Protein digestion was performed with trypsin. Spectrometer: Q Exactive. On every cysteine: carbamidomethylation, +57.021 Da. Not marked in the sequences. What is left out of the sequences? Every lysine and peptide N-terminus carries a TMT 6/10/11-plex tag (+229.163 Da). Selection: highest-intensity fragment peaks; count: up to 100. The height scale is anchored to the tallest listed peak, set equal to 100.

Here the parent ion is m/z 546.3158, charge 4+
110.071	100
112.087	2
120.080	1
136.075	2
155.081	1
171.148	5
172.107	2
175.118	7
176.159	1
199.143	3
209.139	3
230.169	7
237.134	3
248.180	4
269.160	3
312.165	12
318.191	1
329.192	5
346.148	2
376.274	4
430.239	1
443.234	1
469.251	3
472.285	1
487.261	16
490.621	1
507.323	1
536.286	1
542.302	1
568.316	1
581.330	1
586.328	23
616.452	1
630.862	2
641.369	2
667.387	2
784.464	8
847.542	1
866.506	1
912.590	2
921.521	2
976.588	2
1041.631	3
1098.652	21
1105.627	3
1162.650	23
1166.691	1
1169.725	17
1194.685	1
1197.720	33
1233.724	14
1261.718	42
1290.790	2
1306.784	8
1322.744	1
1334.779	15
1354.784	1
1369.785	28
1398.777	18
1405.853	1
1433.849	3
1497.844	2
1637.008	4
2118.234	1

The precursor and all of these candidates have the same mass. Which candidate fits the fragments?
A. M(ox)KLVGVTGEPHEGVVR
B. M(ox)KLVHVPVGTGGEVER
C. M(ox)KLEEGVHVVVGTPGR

Answer: C
Looking at matched b and y ions, we get 2 for A, 2 for B and 14 for C.

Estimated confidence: high
Peaks accounted for:
110.071: imm. H
112.087: imm. R-NH3
155.081: int. PG
171.148: int. VV-CO
175.118: y1
199.143: int. VV
209.139: int. VH-CO
230.169: intact tag
237.134: int. VH
312.165: y3-NH3
329.192: y3
430.239: y4
469.251: y5-H2O
487.261: y5
568.316: y6-H2O
586.328: y6
667.387: y7-H2O
784.464: y8
847.542: b3
912.590: b4-CH4SO
921.521: y9
976.588: b4
1041.631: b5-CH4SO
1098.652: b6-CH4SO
1105.627: b5
1162.650: b6
1197.720: b7-CH4SO
1233.724: a7
1261.718: b7
1334.779: b8-CH4SO
1398.777: b8
1433.849: b9-CH4SO
1497.844: b9